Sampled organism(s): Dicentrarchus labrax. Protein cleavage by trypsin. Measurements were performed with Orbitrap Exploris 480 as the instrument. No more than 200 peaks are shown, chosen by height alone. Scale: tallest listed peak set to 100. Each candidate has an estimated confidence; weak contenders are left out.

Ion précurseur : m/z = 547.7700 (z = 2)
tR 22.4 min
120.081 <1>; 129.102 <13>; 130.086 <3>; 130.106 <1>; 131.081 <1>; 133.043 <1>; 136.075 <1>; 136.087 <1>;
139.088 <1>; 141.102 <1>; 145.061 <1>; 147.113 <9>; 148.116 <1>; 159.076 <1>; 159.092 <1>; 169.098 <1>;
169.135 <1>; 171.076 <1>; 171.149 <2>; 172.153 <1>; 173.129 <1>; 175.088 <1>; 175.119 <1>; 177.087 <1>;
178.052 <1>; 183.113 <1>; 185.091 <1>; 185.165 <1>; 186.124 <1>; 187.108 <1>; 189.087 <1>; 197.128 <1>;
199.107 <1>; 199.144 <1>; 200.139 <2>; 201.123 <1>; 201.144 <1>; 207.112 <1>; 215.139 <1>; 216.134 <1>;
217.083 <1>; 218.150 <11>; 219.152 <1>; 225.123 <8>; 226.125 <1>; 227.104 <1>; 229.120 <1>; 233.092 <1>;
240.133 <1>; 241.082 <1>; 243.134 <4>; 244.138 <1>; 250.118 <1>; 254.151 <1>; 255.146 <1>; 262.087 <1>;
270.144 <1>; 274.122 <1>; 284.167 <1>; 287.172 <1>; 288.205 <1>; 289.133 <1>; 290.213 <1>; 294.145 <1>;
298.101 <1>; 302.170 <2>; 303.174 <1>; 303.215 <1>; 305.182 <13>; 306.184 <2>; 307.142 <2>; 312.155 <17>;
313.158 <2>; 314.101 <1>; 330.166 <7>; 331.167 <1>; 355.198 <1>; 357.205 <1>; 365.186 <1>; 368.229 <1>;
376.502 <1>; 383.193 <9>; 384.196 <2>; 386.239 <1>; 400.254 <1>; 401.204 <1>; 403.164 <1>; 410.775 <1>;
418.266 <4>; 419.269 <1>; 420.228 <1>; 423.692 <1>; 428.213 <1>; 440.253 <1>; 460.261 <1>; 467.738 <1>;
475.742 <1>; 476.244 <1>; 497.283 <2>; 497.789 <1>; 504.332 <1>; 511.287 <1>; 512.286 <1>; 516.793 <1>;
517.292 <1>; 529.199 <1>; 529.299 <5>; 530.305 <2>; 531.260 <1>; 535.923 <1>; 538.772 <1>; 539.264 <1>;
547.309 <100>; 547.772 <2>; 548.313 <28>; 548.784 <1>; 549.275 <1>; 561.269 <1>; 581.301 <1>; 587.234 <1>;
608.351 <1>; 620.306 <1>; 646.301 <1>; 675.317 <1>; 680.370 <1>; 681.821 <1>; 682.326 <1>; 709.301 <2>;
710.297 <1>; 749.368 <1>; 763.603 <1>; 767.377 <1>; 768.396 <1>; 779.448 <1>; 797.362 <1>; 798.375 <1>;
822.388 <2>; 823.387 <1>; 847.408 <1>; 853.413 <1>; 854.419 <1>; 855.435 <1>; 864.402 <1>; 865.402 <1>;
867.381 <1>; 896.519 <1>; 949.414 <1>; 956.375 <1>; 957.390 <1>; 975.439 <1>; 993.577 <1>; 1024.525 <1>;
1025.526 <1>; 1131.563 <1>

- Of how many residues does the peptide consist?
  Length: 9 residues.

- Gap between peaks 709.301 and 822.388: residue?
  gap=113.087; residue=leucine or isoleucine (L/I); residue mass=113.084

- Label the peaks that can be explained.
  129.102 y1-H2O | 130.086 y1-NH3 | 130.106 y1-H2O 13C | 133.043 imm C(cam) | 145.061 b2 | 147.113 y1 | 148.116 y1 13C | 255.146 b3-H2O | 289.133 y2-H2O | 307.142 y2 | 368.229 b4-H2O | 386.239 b4 | 420.228 y3 | 475.742 y7 2+ | 476.244 y7 2+ 13C | 531.260 y4-H2O | 538.772 precursor-H2O 2+ | 539.264 precursor-NH3 2+ | 547.772 precursor 2+ | 675.317 b6 | 709.301 y5 | 822.388 y6 | 823.387 y6 13C

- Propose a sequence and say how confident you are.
  * GSKLC(+57.02)ELC(+57.02)K - 98%

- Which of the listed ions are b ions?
  b2, b4 and b6.

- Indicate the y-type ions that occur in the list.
  y1, y2, y3, y5, y6 and y7.